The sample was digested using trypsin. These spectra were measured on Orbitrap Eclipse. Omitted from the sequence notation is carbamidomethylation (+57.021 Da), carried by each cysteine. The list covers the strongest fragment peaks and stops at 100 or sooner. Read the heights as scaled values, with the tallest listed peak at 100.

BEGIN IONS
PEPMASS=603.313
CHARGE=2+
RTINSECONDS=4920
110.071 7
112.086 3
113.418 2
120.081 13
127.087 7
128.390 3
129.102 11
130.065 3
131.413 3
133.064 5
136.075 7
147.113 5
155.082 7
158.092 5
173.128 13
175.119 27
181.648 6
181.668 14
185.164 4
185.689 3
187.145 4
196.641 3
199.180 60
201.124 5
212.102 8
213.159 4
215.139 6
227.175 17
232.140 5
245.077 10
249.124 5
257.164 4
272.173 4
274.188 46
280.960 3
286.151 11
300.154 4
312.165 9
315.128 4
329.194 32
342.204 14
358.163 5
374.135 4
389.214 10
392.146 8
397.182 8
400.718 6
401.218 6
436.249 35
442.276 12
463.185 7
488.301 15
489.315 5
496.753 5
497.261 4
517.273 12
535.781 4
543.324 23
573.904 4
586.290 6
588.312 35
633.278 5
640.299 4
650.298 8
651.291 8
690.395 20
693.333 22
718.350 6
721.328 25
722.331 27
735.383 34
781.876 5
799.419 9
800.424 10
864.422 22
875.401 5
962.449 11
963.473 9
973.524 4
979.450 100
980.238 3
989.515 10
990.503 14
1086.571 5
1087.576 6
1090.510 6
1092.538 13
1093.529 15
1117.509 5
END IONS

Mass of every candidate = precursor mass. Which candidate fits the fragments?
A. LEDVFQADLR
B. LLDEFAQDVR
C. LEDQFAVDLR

LLDEFAQDVR, listed as B. Matched b and y ion counts: 4 for A, 11 for B and 5 for C.

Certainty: firm
Peak annotations:
112.086	R-NH3 immonium
120.081	F immonium
158.092	y1-NH3+
175.119	y1+
199.180	a2+
227.175	b2+
245.077	int(DE)
257.164	y2-NH3+
274.188	y2+
315.128	int(AQD)
342.204	b3+
358.163	int(LDE)
374.135	int(DEF-H2O)
389.214	y3+
392.146	int(DEF)
463.185	int(DEFA)
517.273	y4+
588.312	y5+
718.350	y6-NH3+
735.383	y6+
864.422	y7+
979.450	y8+
1092.538	y9+
Likely interfering peptide: DRNYTAPGGGQFTLPGR, charge 3, m/z 602.97; its peaks: y2+ 232.140, y3+ 329.194, y4+ 442.276, y5+ 543.324, y6+ 690.395, b6+ 721.328, b8+ 875.401, y10+ 989.515, y11+ 1086.571, b11+ 1117.509